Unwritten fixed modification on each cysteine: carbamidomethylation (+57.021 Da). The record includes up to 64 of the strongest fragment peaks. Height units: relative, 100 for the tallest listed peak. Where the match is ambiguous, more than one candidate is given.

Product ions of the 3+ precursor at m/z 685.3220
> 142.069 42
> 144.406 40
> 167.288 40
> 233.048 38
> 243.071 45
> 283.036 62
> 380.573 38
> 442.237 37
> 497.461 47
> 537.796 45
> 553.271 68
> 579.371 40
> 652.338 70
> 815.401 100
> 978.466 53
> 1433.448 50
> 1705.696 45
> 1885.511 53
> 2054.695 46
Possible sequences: {"SSMLTEADLQYYVSQYR": "highly likely, 90%"}
Formula: C90H136N22O31S | Monoisotopic mass: 2052.9463 Da | Share of listed intensity explained: 30% | Bonds covered: 4 of 16 | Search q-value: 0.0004 | Order not shown by the fragments: S1-Q10, S14-R17
Matched peaks:
553.271,y4
652.338,y5
815.401,y6
978.466,y7

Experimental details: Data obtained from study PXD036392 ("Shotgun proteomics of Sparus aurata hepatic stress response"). The sample was obtained from Sparus aurata. Proteins were subjected to digestion with trypsin. Recorded on Q Exactive.